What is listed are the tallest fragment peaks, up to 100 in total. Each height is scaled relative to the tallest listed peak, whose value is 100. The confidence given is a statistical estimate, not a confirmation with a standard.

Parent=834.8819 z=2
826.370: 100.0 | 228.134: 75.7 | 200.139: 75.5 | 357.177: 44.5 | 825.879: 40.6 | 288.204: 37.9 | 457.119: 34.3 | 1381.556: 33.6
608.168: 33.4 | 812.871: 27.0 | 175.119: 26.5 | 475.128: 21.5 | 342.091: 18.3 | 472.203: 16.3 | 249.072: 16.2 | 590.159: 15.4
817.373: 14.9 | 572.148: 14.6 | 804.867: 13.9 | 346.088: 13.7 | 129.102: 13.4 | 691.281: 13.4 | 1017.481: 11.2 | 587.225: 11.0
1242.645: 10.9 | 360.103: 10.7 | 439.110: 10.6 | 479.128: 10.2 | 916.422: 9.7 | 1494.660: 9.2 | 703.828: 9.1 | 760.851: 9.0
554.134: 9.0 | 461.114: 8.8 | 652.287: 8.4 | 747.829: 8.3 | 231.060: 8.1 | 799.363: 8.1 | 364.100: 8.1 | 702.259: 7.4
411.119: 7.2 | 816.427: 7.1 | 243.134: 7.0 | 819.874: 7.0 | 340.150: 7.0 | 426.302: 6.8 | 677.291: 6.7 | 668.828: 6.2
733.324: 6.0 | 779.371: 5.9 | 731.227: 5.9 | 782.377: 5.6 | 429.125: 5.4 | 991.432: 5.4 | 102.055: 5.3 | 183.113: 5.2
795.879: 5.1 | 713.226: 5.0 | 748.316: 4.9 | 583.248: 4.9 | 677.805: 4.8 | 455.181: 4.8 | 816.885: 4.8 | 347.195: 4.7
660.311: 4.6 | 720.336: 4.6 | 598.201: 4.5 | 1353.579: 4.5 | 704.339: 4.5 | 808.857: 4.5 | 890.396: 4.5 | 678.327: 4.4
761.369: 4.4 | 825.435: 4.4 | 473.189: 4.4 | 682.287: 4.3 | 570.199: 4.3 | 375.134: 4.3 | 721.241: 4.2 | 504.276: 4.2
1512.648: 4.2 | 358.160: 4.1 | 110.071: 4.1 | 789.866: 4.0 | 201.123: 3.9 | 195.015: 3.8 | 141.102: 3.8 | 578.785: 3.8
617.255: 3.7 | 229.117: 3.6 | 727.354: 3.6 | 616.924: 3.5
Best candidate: MNSYRTHTC[+71.0371]SELR - 0.90
PTMs: propionamide on C9
Formula: C67H109N23O23S2
Monoisotopic mass: 1667.7508 Da
Matched intensity: 34%
Cleavages seen: 8 of 12
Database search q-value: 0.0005
Species: Akkermansia muciniphila
Observed mass: 1667.749 Da
Fragment assignments: 826.370: parent-NH3++, 825.879: parent-H2O++, 288.204: y2, 1381.556: b11, 175.119: y1, 691.281: b11++, 1017.481: y8, 916.422: y7, 1494.660: b12, 703.828: y11-NH3++, 760.851: y12-NH3++, 652.287: b5, 747.829: b12++, 668.828: y10++, 779.371: y6, 991.432: b8, 102.055: Imm-E, 583.248: b9++, 660.311: y5-H2O, 890.396: b7, 678.327: y5, 761.369: y6-H2O, 682.287: b11-H2O++, 504.276: y4, 110.071: Imm-H, 578.785: y9-NH3++

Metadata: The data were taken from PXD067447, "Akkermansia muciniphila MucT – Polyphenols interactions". Taxon: Akkermansia muciniphila ATCC BAA-835. Conditions of this sample: strain: MucT (ATCC BAA-835); material: cells; medium: basal medium; treatment: vehicle control; time: 12 h. Digest: trypsin. Peptides were fragmented with HCD and the spectra were recorded on Orbitrap Exploris 480.